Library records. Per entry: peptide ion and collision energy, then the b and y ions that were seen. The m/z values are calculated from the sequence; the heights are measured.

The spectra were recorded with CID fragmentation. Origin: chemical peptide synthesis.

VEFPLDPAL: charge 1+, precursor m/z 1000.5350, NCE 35
(701.35, 1000) [b6]
(625.36, 823) [y6]
(772.42, 685) [y7]
(473.24, 355) [b4]
(869.44, 330) [b8]
(415.22, 63) [y4]
(586.32, 49) [b5]
(300.19, 43) [y3]
(376.19, 37) [b3]
(798.40, 18) [b7]
(901.47, 5) [y8]
(528.30, 2) [y5]

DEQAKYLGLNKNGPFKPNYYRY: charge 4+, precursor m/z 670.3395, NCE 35
(709.85, 1000) [y11(2+)]
(875.40, 592) [y6]
(652.82, 359) [y10(2+)]
(438.21, 341) [y6(2+)]
(902.47, 283) [b16(2+)]
(915.97, 200) [y15(2+)]
(778.35, 197) [y5]
(745.73, 173) [y18(3+)]
(812.09, 167) [y20(3+)]
(830.92, 160) [y13(2+)]
(773.89, 157) [y12(2+)]
(648.68, 152) [y16(3+)]
(610.98, 147) [y15(3+)]
(848.41, 136) [b7]
(905.44, 118) [b8]
(554.28, 118) [y13(3+)]
(735.33, 117) [b6]
(624.31, 115) [y9(2+)]
(687.85, 110) [b12(2+)]
(444.17, 98) [b4]
(501.25, 97) [y3]
(502.25, 96) [y7(2+)]
(516.26, 96) [y12(3+)]
(1018.52, 88) [b9]
(373.14, 80) [b3]
(716.36, 71) [b13(2+)]
(575.79, 69) [y8(2+)]
(591.97, 68) [y14(3+)]
(245.08, 67) [b2]
(887.46, 65) [y14(2+)]
(972.51, 58) [y16(2+)]
(664.31, 55) [y4]
(838.43, 54) [b15(2+)]
(634.34, 53) [b17(3+)]
(1132.56, 53) [b10]
(572.27, 49) [b5]
(510.26, 49) [b14(3+)]
(601.98, 48) [b16(3+)]
(509.76, 36) [b9(2+)]
(1054.04, 35) [y17(2+)]
(338.18, 32) [y2]
(416.55, 29) [y9(3+)]
(1003.50, 29) [y7]
(559.29, 21) [b15(3+)]
(473.57, 20) [y11(3+)]
(726.70, 16) [b19(3+)]
(458.91, 15) [b12(3+)]
(389.68, 14) [y5(2+)]
(672.35, 14) [b18(3+)]
(453.22, 14) [b8(2+)]
(1260.66, 13) [b11]
(420.89, 12) [b11(3+)]
(1150.57, 11) [y8]
(435.55, 11) [y10(3+)]
(251.13, 11) [y3(2+)]
(368.17, 10) [b6(2+)]
(1304.64, 9) [y10]
(384.19, 7) [y8(3+)]
(335.17, 6) [y7(3+)]
(1431.72, 5) [b13]
(1247.62, 4) [y9]
(1418.69, 4) [y11]
(951.00, 4) [b17(2+)]
(1089.55, 3) [b19(2+)]
(1374.70, 2) [b12]
(1153.61, 2) [y19(2+)]
(1217.64, 2) [y20(2+)]

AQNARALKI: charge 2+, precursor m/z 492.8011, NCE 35
(725.41, 1000) [b7]
(785.50, 219) [y7]
(427.25, 211) [b8(2+)]
(260.20, 158) [y2]
(200.10, 140) [b2]
(612.32, 90) [b6]
(541.28, 75) [b5]
(671.46, 69) [y6]
(853.50, 67) [b8]
(457.28, 54) [y8(2+)]
(393.25, 41) [y7(2+)]
(444.32, 38) [y4]
(385.18, 32) [b4]
(600.42, 30) [y5]
(373.28, 25) [y3]
(314.15, 22) [b3]
(363.21, 16) [b7(2+)]
(306.66, 11) [b6(2+)]
(300.71, 3) [y5(2+)]
(222.66, 2) [y4(2+)]
(336.23, 1) [y6(2+)]
(271.15, 1) [b5(2+)]

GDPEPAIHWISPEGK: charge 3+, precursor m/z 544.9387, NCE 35
(730.88, 1000) [y13(2+)]
(617.83, 722) [y11(2+)]
(399.15, 109) [b4]
(682.35, 98) [y12(2+)]
(477.25, 64) [y8(2+)]
(517.26, 59) [y5]
(173.06, 55) [b2]
(1003.46, 50) [b9]
(715.34, 49) [b13(2+)]
(630.35, 43) [y6]
(502.24, 31) [b9(2+)]
(496.20, 28) [b5]
(558.78, 26) [b10(2+)]
(680.33, 26) [b7]
(204.13, 18) [y2]
(430.23, 16) [y4]
(743.85, 15) [b14(2+)]
(569.31, 14) [y10(2+)]
(816.43, 13) [y7]
(650.82, 12) [b12(2+)]
(409.20, 11) [b8(2+)]
(817.38, 11) [b8]
(270.11, 10) [b3]
(602.29, 8) [b11(2+)]
(567.24, 7) [b6]
(215.62, 3) [y4(2+)]
(333.18, 3) [y3]
(259.13, 2) [y5(2+)]
(1116.55, 1) [b10]
(1234.66, 1) [y11]
(1203.58, 1) [b11]
(1137.61, 1) [y10]